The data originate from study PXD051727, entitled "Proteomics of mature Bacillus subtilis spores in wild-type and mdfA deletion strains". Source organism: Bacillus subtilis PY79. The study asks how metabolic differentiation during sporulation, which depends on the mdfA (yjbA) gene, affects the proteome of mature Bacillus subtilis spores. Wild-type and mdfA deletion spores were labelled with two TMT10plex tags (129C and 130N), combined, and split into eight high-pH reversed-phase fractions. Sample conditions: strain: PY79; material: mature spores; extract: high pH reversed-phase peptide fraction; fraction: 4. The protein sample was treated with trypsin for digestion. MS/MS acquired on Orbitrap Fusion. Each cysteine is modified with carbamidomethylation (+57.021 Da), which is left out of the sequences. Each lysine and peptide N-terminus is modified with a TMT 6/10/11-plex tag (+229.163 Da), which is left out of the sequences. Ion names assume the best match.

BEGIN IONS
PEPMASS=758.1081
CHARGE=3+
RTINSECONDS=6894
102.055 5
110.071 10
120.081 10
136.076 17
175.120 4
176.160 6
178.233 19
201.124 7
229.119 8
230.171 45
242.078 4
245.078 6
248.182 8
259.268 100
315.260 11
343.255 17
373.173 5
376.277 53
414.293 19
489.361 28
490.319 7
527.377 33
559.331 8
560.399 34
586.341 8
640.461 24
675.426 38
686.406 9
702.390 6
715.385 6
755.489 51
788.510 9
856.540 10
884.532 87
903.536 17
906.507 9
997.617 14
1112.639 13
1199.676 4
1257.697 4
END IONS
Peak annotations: E immonium (102.06), internal-LD-CO (201.12), internal-LD (229.12), tag ion (230.17), internal-DE (245.08), a1 (315.26), b1 (343.26), internal-IDSG (373.17), y1 (376.28), b2 (414.29), y2 (489.36), b3 (527.38), y3 (560.40), b4 (640.46), y4 (675.43), b5 (755.49), y5 (788.51), a6 (856.54), b6 (884.53), y6 (903.54), b7 (997.62), b8 (1112.64), b9 (1199.68), y10-H2O (1257.70)
Peptide call: IAILDEIDSGLDIDALK
Conf.: 99%
Mods: only the fixed ones; Monoisotopic mass: 2271.2979 Da; Cleavages seen: 15 of 16; Observed mass: 2271.302 Da; Residues whose order the peaks leave open: G10-L11